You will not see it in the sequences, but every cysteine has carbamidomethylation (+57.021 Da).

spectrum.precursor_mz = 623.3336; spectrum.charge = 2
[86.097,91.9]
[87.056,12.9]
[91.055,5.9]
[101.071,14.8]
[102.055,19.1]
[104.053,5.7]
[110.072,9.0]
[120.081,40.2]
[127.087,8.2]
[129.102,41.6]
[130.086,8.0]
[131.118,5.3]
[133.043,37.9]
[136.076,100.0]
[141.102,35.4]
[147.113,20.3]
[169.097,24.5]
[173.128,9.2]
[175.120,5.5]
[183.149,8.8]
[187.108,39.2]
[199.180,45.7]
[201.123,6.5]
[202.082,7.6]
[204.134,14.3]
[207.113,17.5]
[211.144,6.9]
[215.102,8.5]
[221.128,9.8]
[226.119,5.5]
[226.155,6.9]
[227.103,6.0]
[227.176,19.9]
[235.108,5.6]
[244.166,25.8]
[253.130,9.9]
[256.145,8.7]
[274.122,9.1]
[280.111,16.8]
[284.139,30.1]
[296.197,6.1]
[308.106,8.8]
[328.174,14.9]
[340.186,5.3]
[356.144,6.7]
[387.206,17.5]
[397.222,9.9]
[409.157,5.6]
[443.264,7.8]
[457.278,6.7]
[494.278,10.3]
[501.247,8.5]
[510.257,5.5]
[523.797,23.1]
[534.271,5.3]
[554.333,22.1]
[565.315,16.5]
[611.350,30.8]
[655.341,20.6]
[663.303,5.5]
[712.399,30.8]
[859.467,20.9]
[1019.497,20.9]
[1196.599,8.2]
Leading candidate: ILCFTGPPGVGK
Conf.: 0.90
Modified residues: only the fixed ones; Formula: C57H92N14O15S; Monoisotopic mass: 1244.6587 Da; Explained intensity: 48%; Backbone bonds with an ion: 8 of 11; Protein: endopeptidase La (NEMVEDRAFT_v1g136650, A7SXE9); Species: Nematostella vectensis; Measured neutral mass: 1244.653 Da; Residues whose order the peaks leave open: P8-V10
Peaks accounted for: 86.097 imm(L/I); 120.081 imm(F); 129.102 y1-H2O+; 130.086 y1-NH3+; 133.043 imm(C(cam)); 147.113 y1+; 187.108 y2-NH3+; 199.180 a2+; 204.134 y2+; 227.176 b2+; 387.206 b3+; 409.157 int(CFT); 457.278 y5+; 501.247 y10-H2O++; 510.257 y10++; 534.271 b4+; 554.333 y6+; 611.350 y7+; 712.399 y8+; 859.467 y9+; 1019.497 y10+

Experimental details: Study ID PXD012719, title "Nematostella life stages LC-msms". Sample: Nematostella vectensis. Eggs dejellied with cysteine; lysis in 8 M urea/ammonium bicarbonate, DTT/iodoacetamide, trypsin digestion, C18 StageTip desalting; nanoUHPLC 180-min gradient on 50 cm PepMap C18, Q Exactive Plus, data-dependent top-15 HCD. The proteins were cleaved with trypsin. The spectra were recorded with HCD fragmentation.